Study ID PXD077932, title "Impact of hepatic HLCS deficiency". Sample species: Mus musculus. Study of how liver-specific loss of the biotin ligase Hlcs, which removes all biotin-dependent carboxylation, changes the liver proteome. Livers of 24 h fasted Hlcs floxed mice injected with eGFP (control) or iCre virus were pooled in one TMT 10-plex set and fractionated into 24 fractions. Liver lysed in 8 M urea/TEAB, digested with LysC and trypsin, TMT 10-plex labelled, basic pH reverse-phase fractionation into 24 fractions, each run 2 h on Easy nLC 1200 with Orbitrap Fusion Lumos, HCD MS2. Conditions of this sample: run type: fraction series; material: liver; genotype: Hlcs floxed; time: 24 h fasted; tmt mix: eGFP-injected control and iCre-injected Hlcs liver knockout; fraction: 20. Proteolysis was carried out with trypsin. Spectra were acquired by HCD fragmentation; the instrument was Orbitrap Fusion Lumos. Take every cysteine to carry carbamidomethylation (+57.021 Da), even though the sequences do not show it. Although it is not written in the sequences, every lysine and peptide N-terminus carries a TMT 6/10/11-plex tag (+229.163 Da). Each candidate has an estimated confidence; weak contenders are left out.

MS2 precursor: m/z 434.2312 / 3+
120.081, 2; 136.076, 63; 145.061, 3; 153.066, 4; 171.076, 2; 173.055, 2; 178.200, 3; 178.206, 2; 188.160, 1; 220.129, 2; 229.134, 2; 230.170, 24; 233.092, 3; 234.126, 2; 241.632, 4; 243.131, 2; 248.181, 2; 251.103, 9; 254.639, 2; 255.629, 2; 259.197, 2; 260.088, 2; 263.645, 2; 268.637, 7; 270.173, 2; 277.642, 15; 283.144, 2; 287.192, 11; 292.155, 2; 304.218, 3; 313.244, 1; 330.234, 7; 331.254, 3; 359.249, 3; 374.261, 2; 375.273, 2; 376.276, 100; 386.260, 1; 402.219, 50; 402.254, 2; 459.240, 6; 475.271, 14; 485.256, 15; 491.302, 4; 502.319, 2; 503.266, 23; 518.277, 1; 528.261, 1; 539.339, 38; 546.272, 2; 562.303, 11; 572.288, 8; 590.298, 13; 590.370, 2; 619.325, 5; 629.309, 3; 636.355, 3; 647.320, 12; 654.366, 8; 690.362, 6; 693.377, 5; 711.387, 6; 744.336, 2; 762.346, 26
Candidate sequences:
  GDTSGDYK 99%
Modified residues: only the fixed ones
Calculated monoisotopic mass: 1299.6712 Da
Share of listed intensity explained: 79%
Bonds covered: 7 of 7
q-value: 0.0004
From protein: Annexin A5 (Anxa5, P48036)
Residues the ladder does not order: none
Marked peaks:
120.081, 2 "none"; 136.076, 63 "Y immonium"; 145.061, 3 "int. SG"; 153.066, 4 "none"; 171.076, 2 "none"; 173.055, 2 "int. GD"; 178.200, 3 "none"; 178.206, 2 "none"; 188.160, 1 "none"; 220.129, 2 "none"; 229.134, 2 "none"; 230.170, 24 "intact tag"; 233.092, 3 "none"; 234.126, 2 "none"; 241.632, 4 "none"; 243.131, 2 "none"; 248.181, 2 "none"; 251.103, 9 "none"; 254.639, 2 "none"; 255.629, 2 "none"; 259.197, 2 "a1"; 260.088, 2 "int. SGD"; 263.645, 2 "none"; 268.637, 7 "none"; 270.173, 2 "y2²⁺"; 277.642, 15 "none"; 283.144, 2 "none"; 287.192, 11 "b1"; 292.155, 2 "none"; 304.218, 3 "none"; 313.244, 1 "none"; 330.234, 7 "none"; 331.254, 3 "none"; 359.249, 3 "y1-NH3"; 374.261, 2 "none"; 375.273, 2 "none"; 376.276, 100 "y1"; 386.260, 1 "none"; 402.219, 50 "b2"; 402.254, 2 "none"; 459.240, 6 "none"; 475.271, 14 "a3"; 485.256, 15 "b3-H2O"; 491.302, 4 "none"; 502.319, 2 "none"; 503.266, 23 "b3"; 518.277, 1 "none"; 528.261, 1 "none"; 539.339, 38 "y2"; 546.272, 2 "none"; 562.303, 11 "a4"; 572.288, 8 "b4-H2O"; 590.298, 13 "b4"; 590.370, 2 "none"; 619.325, 5 "a5"; 629.309, 3 "b5-H2O"; 636.355, 3 "y3-H2O"; 647.320, 12 "b5"; 654.366, 8 "y3"; 690.362, 6 "none"; 693.377, 5 "y4-H2O"; 711.387, 6 "y4"; 744.336, 2 "b6-H2O"; 762.346, 26 "b6"